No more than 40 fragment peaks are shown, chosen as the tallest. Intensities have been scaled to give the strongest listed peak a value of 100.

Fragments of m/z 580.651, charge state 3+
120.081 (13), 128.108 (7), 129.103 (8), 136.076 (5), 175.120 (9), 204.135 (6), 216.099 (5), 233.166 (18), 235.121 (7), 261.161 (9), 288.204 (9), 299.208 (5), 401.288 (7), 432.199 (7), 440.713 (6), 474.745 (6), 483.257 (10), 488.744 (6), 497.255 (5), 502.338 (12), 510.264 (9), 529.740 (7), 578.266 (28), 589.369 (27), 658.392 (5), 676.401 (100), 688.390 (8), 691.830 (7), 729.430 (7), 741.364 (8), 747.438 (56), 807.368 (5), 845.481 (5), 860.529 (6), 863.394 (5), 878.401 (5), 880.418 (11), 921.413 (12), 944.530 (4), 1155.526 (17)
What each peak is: 175.120 [y1+ +R] | 288.204 [y2+ +I] | 401.288 [y3+ +I] | 502.338 [y4+ +T] | 589.369 [y5+ +S] | 676.401 [y6+ +S] | 747.438 [y7+ +A] | 860.529 [y8+ +L] | 880.418 [b7+] | 440.713 [b7++] | 497.255 [b8++ +L] | 658.392 [y6-H2O+] | 729.430 [y7-H2O+] | 863.394 [b7-NH3+] | 432.199 [b7-NH3++] | 488.744 [b8-NH3++] | 128.108 [a1+] | 216.099 [TN internal]
Best match: (+42.01)-LKHEDTNLASSTIIR (0.50) or (+42.01)-LKHEDTNLASSTLLR (0.50)
Observed mass: 1738.931 Da

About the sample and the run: The material is from Homo sapiens. Peptides were produced with trypsin as the protease. Ions fragmented via HCD.